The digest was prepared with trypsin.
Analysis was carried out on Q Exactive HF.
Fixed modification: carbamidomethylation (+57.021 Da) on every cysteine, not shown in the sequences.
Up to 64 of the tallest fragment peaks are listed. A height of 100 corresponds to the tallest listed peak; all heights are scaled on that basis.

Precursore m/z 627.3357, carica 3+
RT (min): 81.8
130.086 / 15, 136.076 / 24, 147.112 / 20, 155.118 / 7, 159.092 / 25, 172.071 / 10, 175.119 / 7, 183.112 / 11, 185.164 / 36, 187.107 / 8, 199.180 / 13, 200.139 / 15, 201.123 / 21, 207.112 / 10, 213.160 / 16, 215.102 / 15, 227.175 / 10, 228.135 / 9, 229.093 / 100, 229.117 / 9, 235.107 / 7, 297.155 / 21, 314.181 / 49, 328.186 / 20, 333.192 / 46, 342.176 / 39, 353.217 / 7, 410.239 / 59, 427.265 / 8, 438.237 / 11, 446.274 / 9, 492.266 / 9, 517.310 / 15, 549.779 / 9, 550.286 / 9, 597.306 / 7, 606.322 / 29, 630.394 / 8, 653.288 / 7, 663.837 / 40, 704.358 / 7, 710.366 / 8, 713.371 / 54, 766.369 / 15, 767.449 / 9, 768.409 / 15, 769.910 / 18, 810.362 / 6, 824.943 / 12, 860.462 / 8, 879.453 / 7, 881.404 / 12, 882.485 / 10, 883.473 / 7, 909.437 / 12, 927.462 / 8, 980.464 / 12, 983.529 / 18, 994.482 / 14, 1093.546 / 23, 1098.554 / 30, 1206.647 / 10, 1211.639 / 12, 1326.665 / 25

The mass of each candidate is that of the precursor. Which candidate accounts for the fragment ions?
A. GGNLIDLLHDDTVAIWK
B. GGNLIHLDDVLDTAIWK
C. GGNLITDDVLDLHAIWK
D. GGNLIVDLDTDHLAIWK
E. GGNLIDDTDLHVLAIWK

D fits best. Match counts for b and y ions: 9 for A, 9 for B, 11 for C, 20 for D and 10 for E.

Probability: 99%
Peak annotations: y1 at 147.112; y2 at 333.192; y3 at 446.274; y4 at 517.310; y5 at 630.394; y6 at 767.449; y7 at 882.485; y8 at 983.529; y8++ at 492.266; y9 at 1098.554; y9++ at 549.779; y10 at 1211.639; y10++ at 606.322; y11 at 1326.665; y11++ at 663.837; y12++ at 713.371; y13++ at 769.910; y15++ at 883.473; b3 at 229.093; b4 at 342.176; y1-NH3 at 130.086; y12-H2O++ at 704.358; b5-NH3 at 438.237; b9-H2O at 879.453; a4 at 314.181; int GN at 172.071; int IV-CO at 185.164; int VD-CO at 187.107; int LI-CO at 199.180; int NL-CO at 200.139; int DL-CO at 201.123; int IV at 213.160; int VD at 215.102; int LI at 227.175; int NL at 228.135; int DL at 229.117; int IVD at 328.186; immonium W at 159.092; y9++ iso1 at 550.286